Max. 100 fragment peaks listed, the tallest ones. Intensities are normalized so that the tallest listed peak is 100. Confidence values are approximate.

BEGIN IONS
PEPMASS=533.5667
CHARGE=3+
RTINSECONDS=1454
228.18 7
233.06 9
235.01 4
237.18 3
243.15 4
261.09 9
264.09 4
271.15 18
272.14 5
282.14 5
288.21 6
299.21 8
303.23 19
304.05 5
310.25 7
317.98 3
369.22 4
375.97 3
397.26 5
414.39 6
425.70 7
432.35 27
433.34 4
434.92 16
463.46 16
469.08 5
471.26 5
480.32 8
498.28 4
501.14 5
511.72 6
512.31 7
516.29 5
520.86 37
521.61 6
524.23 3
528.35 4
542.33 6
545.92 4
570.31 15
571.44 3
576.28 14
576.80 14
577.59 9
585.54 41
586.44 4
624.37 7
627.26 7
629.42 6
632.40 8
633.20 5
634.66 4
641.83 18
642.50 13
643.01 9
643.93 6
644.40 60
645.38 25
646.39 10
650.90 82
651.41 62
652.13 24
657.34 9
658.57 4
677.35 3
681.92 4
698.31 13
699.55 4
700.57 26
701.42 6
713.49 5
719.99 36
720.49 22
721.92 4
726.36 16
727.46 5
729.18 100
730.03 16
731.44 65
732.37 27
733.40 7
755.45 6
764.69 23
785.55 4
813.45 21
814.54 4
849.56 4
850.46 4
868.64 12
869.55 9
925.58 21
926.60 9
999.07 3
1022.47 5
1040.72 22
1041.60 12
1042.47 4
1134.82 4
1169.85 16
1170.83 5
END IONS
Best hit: AAGVMEDGHSPDEQR, probability 99%
Modifications: none | Theoretical neutral mass: 1597.6791 Da | Precursor error: -0.5 ppm | Explained intensity: 49% | Bond coverage: 10 of 14 | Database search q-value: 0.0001 | Measured neutral mass: 1597.678 Da
Fragment ions:
303.23,y2
432.35,y3
644.40,y5
925.58,y8
463.46,y8^2
520.86,y9^2
585.54,y10^2
650.90,y11^2
700.57,y12^2
729.18,y13^2
764.69,y14^2
299.21,b4
641.83,y11-18^2
719.99,y13-18^2
434.92,y7^2 or b9^2
731.44,y6 or b8
868.64,y7 or b9
433.34,y3 M+1
645.38,y5 M+1
926.60,y8 M+1

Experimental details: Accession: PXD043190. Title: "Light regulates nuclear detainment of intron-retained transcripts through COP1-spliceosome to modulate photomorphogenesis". Sample organism: Arabidopsis thaliana. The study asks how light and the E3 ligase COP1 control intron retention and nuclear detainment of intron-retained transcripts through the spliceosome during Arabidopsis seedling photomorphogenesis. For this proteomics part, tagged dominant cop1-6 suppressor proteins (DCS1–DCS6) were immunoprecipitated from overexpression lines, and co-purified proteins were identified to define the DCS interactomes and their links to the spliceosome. Sample conditions: genotype: DCS4 overexpression (Flag tag); treatment: immunoprecipitation bait DCS4 (Flag tag). Proteolysis: trypsin. Tandem mass spectra were obtained on Orbitrap Fusion by means of HCD fragmentation. Expect fragment mass errors of up to 0.5 m/z.